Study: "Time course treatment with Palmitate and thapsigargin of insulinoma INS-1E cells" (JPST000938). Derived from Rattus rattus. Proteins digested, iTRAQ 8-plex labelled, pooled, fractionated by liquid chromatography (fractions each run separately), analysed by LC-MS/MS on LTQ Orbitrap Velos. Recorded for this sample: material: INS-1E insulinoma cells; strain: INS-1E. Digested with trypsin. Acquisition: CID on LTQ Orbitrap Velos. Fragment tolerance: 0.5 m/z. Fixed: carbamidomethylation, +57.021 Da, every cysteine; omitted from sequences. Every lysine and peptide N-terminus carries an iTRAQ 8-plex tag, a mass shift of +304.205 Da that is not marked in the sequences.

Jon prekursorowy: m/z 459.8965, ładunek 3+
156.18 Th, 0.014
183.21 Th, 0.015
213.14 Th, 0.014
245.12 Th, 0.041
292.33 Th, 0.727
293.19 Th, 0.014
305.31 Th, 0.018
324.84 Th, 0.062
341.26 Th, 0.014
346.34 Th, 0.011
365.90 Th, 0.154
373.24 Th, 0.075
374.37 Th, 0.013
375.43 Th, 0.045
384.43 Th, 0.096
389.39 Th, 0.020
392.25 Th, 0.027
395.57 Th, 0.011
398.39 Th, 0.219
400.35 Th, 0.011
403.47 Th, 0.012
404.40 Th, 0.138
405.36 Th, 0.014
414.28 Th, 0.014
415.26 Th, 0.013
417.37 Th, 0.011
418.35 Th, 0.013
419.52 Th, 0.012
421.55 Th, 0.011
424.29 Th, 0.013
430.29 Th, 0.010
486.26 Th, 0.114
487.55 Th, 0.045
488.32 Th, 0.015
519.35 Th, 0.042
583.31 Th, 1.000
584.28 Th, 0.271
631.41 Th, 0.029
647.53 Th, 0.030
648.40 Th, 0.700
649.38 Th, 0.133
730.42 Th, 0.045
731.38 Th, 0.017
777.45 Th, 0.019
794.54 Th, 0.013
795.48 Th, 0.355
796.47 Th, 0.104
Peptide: VDEFPLCGH
Estimated probability: 99%
Elemental formula: C54[13C]7H92N15[15N]O18S; Monoisotopic mass: 1376.6701 Da; Error: -1.8 ppm; Backbone bonds with an ion: 6 of 8; Observed mass: 1376.668 Da; Specificity: one end was not made by the enzyme; Order taken from the database: C7-H9
Assigned peaks:
373.24 y3
486.26 y4
292.33 y5^2+
730.42 y6
365.90 y6^2+
404.40 b1
519.35 b2
648.40 b3
324.84 b3^2+
795.48 b4
398.39 b4^2+
631.41 b3-17
389.39 b4-18^2+
583.31 y5 or b7^2+
374.37 y3 isotope
405.36 b1 isotope
649.38 b3 isotope
731.38 y6 isotope
796.47 b4 isotope